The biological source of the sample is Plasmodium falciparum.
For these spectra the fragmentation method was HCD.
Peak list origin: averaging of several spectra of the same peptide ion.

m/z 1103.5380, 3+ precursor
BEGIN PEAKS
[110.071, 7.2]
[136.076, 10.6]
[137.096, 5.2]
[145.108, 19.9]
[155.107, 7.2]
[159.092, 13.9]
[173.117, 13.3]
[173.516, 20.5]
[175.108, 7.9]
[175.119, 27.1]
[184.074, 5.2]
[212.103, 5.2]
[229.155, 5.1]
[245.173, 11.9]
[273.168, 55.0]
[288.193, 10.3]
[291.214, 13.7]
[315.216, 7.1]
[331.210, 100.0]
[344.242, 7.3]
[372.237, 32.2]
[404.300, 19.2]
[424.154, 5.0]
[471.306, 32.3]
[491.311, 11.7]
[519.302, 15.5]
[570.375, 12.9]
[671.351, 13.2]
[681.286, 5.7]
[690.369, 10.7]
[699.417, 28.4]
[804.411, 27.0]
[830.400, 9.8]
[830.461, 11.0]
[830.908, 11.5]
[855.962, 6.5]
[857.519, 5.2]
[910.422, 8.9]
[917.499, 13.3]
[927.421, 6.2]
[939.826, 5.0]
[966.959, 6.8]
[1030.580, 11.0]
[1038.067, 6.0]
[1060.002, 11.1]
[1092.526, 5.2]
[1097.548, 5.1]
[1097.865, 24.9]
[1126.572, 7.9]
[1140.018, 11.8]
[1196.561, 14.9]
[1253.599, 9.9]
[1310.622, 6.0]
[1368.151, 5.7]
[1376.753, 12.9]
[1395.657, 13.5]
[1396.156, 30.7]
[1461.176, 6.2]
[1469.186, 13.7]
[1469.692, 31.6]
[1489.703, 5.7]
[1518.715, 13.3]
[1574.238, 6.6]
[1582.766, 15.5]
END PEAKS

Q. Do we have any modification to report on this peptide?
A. Yes; an iTRAQ 4-plex tag on the N-terminus, carbamidomethylation on C9, carbamidomethylation on C12 and carbamidomethylation on C16.

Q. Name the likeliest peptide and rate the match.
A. [iTRAQ4plex]-QVFGNNILC[Carbamidomethyl]WLC[Carbamidomethyl]PFQC[Carbamidomethyl]VSNRPAGDGVR
ID confidence: confident, 99%

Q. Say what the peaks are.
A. 145.108 = intact tag, 159.092 = imm(W), 175.119 = y1, 245.173 = a1, 273.168 = b1, 331.210 = y3, 344.242 = a2, 372.237 = b2, 491.311 = a3, 519.302 = b3, 671.351 = y7, 690.369 = b5, 804.411 = b6, 830.400 = y15²⁺, 830.908 = y15²⁺ iso1, 910.422 = y16²⁺, 917.499 = b7, 966.959 = y17²⁺, 1030.580 = b8, 1060.002 = y18²⁺, 1097.548 = prec-H2O³⁺, 1097.865 = prec-NH3³⁺, 1140.018 = y19²⁺, 1196.561 = y20²⁺, 1310.622 = b20-H2O²⁺, 1368.151 = b21²⁺, 1395.657 = y24²⁺, 1396.156 = y24²⁺ iso1, 1469.186 = y25²⁺, 1469.692 = y25²⁺ iso1, 1489.703 = b24²⁺, 1518.715 = y26²⁺

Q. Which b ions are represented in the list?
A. b1, b2, b3, b5, b6, b7, b8, b21 and b24.